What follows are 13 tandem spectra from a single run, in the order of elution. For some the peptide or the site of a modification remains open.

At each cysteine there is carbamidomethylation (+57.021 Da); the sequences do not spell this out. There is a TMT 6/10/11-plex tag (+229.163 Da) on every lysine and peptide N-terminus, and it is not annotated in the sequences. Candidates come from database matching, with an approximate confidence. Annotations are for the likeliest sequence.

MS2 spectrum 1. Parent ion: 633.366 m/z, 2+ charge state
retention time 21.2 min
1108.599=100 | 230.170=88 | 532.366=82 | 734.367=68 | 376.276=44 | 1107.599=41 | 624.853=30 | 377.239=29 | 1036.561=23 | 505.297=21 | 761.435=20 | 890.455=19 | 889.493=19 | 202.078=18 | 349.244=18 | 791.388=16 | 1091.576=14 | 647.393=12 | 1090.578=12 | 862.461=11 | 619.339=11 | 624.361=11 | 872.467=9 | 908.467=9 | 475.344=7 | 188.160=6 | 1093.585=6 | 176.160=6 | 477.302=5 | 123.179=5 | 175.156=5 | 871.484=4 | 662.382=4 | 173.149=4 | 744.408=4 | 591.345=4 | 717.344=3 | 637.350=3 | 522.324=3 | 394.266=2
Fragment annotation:
ion	m/z
y1	376.276
y2	475.344
y3	532.366
y4	647.393
y5	761.435
y6	889.493
b1	377.239
b2	505.297
b3	619.339
b4	734.367
b5	791.388
b6	890.455
y5-NH3	744.408
y6-H2O	871.484
y6-NH3	872.467
b4-NH3	717.344
a1	349.244
a2	477.302
a3	591.345
a6	862.461
prec-H2O^2	624.361
prec-NH3^2	624.853
whole tag	230.170
Top candidate: FQNDGVK [near certain]
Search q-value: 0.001

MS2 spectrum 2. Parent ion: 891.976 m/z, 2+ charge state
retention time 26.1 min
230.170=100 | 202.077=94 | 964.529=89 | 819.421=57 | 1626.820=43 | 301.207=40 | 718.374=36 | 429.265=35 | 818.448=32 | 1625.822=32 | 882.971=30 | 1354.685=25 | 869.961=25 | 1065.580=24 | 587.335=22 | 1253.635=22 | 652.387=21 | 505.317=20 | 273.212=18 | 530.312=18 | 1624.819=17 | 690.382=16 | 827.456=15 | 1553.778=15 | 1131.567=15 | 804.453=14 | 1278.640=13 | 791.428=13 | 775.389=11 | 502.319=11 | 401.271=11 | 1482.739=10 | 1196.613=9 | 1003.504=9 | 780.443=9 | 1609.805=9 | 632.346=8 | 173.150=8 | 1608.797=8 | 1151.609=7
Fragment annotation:
ion	m/z
y2	505.317
y3	652.387
y4	780.443
y6	964.529
y7	1065.580
y8	1196.613
y9	1253.635
y10	1354.685
y11	1482.739
b1	301.207
b2	429.265
b3	530.312
b4	587.335
b5	718.374
b6	819.421
b8	1003.504
b9	1131.567
b10	1278.640
b11^2	818.448
a1	273.212
a2	401.271
a3	502.319
a5	690.382
a6	791.428
prec-H2O^2	882.971
whole tag	230.170
Top candidate: AQTGMTPSQFKE [near certain]
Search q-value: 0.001

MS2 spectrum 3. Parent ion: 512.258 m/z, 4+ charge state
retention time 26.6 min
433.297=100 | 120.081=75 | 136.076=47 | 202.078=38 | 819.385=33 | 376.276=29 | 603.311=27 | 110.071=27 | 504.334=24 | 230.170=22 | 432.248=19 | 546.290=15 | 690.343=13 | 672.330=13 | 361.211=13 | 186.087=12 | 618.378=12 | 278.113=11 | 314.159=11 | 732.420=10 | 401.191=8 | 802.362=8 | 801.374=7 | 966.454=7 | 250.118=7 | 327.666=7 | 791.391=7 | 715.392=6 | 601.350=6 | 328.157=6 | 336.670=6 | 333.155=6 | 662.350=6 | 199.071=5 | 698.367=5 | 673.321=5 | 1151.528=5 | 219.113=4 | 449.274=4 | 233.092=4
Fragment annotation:
ion	m/z
y1	376.276
y2	433.297
y3	504.334
y4	618.378
y5	732.420
b1	361.211
b2	432.248
b3	546.290
b4	603.311
b5	690.343
b6	819.385
b7	966.454
b9	1151.528
y4-NH3	601.350
y5-NH3	715.392
b5-H2O	672.330
b5-NH3	673.321
b6-H2O	801.374
b6-NH3	802.362
a5	662.350
a6	791.391
int. AN	186.087
int. FA	219.113
int. NY-CO	250.118
int. NY	278.113
int. FAN	333.155
imm. F	120.081
imm. Y	136.076
whole tag	230.170
Top candidate: MANGSEFANYNNAGK [near certain]
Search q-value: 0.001

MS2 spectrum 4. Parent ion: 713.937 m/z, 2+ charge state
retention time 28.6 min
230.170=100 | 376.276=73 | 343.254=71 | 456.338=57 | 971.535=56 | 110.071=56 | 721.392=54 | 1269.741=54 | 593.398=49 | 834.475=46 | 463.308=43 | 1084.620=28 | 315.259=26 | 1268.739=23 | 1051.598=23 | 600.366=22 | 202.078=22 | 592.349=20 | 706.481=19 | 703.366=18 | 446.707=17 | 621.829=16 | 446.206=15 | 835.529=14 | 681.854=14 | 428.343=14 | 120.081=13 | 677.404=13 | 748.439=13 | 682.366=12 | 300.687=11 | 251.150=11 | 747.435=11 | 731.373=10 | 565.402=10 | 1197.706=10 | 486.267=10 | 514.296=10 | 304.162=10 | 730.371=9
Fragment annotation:
ion	m/z
y1	376.276
y3	592.349
y4	721.392
y5	834.475
y6	971.535
y6^2	486.267
y7	1084.620
b1	343.254
b2	456.338
b3	593.398
b4	706.481
b5	835.529
b7	1051.598
a1	315.259
a2	428.343
a3	565.402
int. IH	251.150
imm. H	110.071
whole tag	230.170
Top candidate: LIHIETDK [near certain]
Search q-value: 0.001

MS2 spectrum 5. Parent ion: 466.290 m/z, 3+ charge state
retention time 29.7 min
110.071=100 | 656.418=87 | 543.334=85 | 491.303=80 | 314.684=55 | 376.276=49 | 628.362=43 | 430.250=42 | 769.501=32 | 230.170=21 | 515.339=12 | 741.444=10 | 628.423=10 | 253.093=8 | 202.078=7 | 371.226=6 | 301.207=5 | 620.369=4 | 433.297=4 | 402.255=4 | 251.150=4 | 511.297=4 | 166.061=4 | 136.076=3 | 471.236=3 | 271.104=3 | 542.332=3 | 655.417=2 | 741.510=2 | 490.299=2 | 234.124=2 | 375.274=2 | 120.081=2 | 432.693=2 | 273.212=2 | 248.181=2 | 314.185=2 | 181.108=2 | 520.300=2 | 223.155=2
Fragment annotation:
ion	m/z
y1	376.276
y2	491.303
y3	628.362
y3^2	314.684
y4	741.444
y4^2	371.226
b1	301.207
b2	430.250
b3	543.334
b4	656.418
b5	769.501
b7^2	511.297
a1	273.212
a2	402.255
a3	515.339
a4	628.423
a5	741.510
int. LH-CO	223.155
int. LH	251.150
int. HD	253.093
imm. H	110.071
whole tag	230.170
Top candidate: AELLLHDK [near certain]
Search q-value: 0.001

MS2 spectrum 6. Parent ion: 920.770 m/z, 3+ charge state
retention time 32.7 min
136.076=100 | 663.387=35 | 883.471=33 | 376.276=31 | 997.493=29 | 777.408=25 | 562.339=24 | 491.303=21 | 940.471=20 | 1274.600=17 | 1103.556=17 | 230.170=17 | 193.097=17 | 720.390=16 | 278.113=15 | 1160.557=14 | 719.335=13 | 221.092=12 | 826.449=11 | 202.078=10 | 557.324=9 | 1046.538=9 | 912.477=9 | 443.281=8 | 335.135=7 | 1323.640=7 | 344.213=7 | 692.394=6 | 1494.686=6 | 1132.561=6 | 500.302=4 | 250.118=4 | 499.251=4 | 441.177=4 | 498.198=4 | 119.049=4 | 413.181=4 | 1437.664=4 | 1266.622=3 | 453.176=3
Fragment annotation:
ion	m/z
y1	376.276
y2	491.303
y3	562.339
y4	663.387
y5	826.449
y6	883.471
y7	1046.538
y8	1103.556
y9	1266.622
y10	1323.640
b1	344.213
b2	443.281
b3	500.302
b4	557.324
b5	720.390
b6	777.408
b7	940.471
b8	997.493
b9	1160.557
b10	1274.600
b11	1437.664
b12	1494.686
a5	692.394
a7	912.477
a9	1132.561
int. GY-CO	193.097
int. GY	221.092
int. YN-CO	250.118
int. YN	278.113
int. GYN	335.135
int. YNY	441.177
int. YGYN	498.198
imm. Y	136.076
whole tag	230.170
Top candidate: NVGGYGYGYNYGYGYGYTADK [near certain]
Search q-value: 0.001

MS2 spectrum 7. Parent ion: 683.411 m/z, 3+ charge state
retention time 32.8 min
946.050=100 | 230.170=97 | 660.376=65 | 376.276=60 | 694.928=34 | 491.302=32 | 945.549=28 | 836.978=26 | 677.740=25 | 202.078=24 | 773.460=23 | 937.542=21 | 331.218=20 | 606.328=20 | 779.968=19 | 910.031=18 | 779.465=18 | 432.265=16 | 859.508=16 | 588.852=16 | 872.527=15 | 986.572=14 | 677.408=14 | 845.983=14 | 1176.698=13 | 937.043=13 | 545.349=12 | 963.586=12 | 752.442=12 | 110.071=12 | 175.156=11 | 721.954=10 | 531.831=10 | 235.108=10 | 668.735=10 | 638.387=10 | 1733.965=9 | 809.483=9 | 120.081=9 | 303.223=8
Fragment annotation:
ion	m/z
y1	376.276
y2	491.302
y3	606.328
y4	963.586
y5^2	531.831
y6	1176.698
y6^2	588.852
y7^2	638.387
y8^2	694.928
y9^2	752.442
y11^2	859.508
b1	331.218
b2	432.265
b3	545.349
b4	660.376
b5	773.460
b6	872.527
b7	986.572
b9^2	721.954
b10^2	779.465
b11^2	836.978
a1	303.223
prec-H2O^3	677.408
prec-NH3^3	677.740
whole tag	230.170
b10^2 iso1	779.968
Top candidate: TTIDLVNVKDDK [near certain]
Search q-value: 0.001

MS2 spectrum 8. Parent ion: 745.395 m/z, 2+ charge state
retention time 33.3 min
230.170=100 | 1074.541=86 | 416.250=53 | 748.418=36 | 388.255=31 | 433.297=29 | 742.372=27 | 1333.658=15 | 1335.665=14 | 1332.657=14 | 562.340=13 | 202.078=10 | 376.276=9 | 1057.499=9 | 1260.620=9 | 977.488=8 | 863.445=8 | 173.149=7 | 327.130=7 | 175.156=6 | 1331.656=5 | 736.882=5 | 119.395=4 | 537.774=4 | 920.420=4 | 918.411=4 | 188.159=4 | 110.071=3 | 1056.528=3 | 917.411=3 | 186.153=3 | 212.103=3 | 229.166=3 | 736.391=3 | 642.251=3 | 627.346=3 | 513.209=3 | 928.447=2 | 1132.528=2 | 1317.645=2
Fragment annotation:
ion	m/z
y1	376.276
y2	433.297
y3	562.340
y4	748.418
y5	863.445
y6	977.488
y7	1074.541
y7^2	537.774
b1	416.250
b3	627.346
b4	742.372
b5	928.447
b6	1057.499
y7-H2O	1056.528
a1	388.255
prec-H2O^2	736.391
prec-NH3^2	736.882
int. PN	212.103
int. PND	327.130
int. PNDW	513.209
int. PNDWE	642.251
whole tag	230.170
Top candidate: WPNDWEGK [toss-up]; WPDNWEGK [long shot]
Two adjacent residues could be the other way round.

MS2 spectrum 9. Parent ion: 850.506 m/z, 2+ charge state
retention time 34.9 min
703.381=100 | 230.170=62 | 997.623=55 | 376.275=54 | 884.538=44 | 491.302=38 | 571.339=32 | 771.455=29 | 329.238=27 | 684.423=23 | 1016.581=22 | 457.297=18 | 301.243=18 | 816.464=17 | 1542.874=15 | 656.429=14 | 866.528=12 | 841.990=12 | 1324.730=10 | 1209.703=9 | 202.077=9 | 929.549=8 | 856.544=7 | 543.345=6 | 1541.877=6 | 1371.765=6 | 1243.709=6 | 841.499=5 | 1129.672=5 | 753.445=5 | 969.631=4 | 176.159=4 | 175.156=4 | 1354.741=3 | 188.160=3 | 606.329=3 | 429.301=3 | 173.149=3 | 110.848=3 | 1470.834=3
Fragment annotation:
ion	m/z
y1	376.275
y2	491.302
y3	606.329
y4	703.381
y5	816.464
y6	929.549
y7	1016.581
y8	1129.672
y9	1243.709
y10	1371.765
b1	329.238
b2	457.297
b3	571.339
b4	684.423
b5	771.455
b6	884.538
b7	997.623
b9	1209.703
b10	1324.730
y10-NH3	1354.741
b5-H2O	753.445
b6-H2O	866.528
a1	301.243
a2	429.301
a3	543.345
a4	656.429
a6	856.544
a7	969.631
prec-H2O^2	841.499
prec-NH3^2	841.990
whole tag	230.170
Top candidate: VQNISLIPDDK [near certain]
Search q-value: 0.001

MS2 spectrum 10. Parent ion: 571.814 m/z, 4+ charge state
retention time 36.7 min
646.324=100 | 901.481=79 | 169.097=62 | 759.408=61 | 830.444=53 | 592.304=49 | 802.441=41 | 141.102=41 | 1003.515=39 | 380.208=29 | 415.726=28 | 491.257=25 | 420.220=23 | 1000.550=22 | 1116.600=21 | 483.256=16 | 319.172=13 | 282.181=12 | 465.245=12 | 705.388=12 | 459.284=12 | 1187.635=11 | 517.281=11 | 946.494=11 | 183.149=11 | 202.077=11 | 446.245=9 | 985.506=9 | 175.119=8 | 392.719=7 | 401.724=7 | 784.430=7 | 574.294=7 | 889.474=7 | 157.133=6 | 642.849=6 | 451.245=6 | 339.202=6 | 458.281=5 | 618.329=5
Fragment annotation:
ion	m/z
y1	175.119
y3	319.172
y4	420.220
y5	491.257
y6	592.304
y7	705.388
y8	802.441
y8^2	401.724
y9	889.474
y10	946.494
y11	1003.515
y12	1116.600
y13	1187.635
y14^2	642.849
b2	446.245
b3	517.281
b4	646.324
b5	759.408
b6	830.444
b7	901.481
b8	1000.550
y6-H2O	574.294
y8-H2O	784.430
y8-H2O^2	392.719
y11-H2O	985.506
a4	618.329
int. PA-CO	141.102
int. PA	169.097
int. PAL	282.181
int. AAVP	339.202
int. PALGGS	483.256
Top candidate: TDAELAAVPALGGSPLTATGSR [near certain]
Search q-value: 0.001

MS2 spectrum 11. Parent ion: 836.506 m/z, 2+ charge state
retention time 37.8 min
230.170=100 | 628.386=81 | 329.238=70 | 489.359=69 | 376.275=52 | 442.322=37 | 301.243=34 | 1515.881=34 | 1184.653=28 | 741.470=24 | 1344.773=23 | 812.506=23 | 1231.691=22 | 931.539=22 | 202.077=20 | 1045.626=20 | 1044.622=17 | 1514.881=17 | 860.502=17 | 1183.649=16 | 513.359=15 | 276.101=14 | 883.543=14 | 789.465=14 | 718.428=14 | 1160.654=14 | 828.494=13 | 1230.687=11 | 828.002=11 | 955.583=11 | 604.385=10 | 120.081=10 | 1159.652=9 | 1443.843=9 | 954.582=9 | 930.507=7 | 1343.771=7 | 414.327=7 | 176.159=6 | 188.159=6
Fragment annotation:
ion	m/z
y1	376.275
y2	489.359
y3	604.385
y4	718.428
y5	789.465
y6	860.502
y7	931.539
y8	1044.622
y9	1159.652
y10	1230.687
y11	1343.771
b1	329.238
b2	442.322
b3	513.359
b4	628.386
b5	741.470
b6	812.506
b7	883.543
b8	954.582
b10	1183.649
a1	301.243
a2	414.327
whole tag	230.170
y8 iso1	1045.626
Top candidate: VIADIAAANDIK [near certain]
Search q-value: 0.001

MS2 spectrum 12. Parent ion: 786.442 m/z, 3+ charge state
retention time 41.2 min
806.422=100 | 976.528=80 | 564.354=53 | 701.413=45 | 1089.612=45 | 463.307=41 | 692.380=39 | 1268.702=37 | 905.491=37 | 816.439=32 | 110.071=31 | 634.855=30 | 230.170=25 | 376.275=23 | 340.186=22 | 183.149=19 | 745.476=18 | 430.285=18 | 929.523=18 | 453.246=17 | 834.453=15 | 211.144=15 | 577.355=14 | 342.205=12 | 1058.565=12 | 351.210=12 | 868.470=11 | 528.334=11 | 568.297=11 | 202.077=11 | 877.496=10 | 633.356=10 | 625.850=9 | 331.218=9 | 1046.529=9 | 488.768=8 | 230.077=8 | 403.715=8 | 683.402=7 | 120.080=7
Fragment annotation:
ion	m/z
y1	376.275
y2	463.307
y3	564.354
y4	701.413
y4^2	351.210
y5	816.439
y6	929.523
y7	1058.565
y9	1268.702
y9^2	634.855
b1	331.218
b2	430.285
b3	577.355
b4	692.380
b5	806.422
b6	905.491
b7	976.528
b8	1089.612
y4-H2O	683.402
y4-H2O^2	342.205
y9-H2O^2	625.850
a6	877.496
int. LP-CO	183.149
int. LP	211.144
int. DN	230.077
int. PLE	340.186
int. PLELD	568.297
imm. H	110.071
imm. F	120.080
whole tag	230.170
Top candidate: TVFDNVALPLELDHTSK [near certain]
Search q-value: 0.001

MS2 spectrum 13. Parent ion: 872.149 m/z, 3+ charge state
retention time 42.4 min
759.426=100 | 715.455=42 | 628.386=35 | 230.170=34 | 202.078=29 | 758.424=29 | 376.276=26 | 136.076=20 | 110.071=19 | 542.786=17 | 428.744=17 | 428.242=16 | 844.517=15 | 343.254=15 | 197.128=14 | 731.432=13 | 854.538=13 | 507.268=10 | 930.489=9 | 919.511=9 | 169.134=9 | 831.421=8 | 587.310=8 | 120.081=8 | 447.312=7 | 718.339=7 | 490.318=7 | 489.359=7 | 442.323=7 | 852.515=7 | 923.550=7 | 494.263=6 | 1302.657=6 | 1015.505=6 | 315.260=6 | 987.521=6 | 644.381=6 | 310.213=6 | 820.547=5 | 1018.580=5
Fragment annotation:
ion	m/z
y1	376.276
y2	489.359
y4	715.455
y5	852.515
y6	923.550
b5	718.339
b6	831.421
b7	930.489
b11	1302.657
imm. H	110.071
imm. Y	136.076
whole tag	230.170
Top candidate: AGCAEIVTAAEYLIAHPEIK [very likely]
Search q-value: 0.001

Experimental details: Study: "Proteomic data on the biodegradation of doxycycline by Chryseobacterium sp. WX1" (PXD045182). Source species: Chryseobacterium sp. P567. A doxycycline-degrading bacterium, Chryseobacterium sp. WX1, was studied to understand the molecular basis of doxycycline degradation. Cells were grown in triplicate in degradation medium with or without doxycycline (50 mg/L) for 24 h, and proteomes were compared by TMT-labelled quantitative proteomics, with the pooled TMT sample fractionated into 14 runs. Experimental condition: strain: WX1; material: cells; time: 24 h; medium: doxycycline degradation medium. Cleavage enzyme: trypsin. Instrument and fragmentation method: Orbitrap Exploris 480, HCD.